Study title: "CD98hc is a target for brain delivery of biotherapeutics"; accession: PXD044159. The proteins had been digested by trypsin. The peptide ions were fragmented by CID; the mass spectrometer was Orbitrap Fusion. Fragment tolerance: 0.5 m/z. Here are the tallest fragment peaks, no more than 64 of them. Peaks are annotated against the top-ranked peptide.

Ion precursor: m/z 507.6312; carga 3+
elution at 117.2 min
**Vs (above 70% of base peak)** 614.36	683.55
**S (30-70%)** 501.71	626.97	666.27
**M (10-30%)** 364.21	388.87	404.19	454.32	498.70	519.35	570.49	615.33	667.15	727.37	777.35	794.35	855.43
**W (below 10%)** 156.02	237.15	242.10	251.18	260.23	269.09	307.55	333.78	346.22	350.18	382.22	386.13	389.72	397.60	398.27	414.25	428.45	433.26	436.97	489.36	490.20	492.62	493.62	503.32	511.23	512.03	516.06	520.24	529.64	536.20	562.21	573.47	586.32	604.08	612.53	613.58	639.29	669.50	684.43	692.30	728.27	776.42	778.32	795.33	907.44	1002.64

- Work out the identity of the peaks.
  {"156.02": "y1", "269.09": "y2", "333.78": "y5²⁺", "364.21": "b5²⁺ or y3-H2O", "382.22": "y3", "386.13": "b2-H2O", "397.60": "y6²⁺", "404.19": "b2", "454.32": "y7²⁺", "519.35": "y4", "520.24": "y4 isotope", "570.49": "b8²⁺", "586.32": "a4", "614.36": "b4", "615.33": "b4 isotope", "626.97": "b9²⁺", "666.27": "y5", "667.15": "y5 isotope", "683.55": "b10²⁺", "727.37": "b5", "728.27": "b5 isotope", "777.35": "y6-NH3", "778.32": "y6-NH3 isotope", "794.35": "y6", "795.33": "y6 isotope", "855.43": "b6", "907.44": "y7", "1002.64": "b7"}

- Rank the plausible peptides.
  - (tmt)-SSPLIQFHLLH: confident, 99%

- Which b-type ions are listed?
  b2, b4, b5, b6, b7, b8, b9 and b10.

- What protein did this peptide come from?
  AP-2 complex subunit alpha-2 (AP2A2, O94973), residues 516 to 526.

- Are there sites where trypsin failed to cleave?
  Missed sites: 0.

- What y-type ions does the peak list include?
  y1, y2, y3, y4, y5, y6 and y7.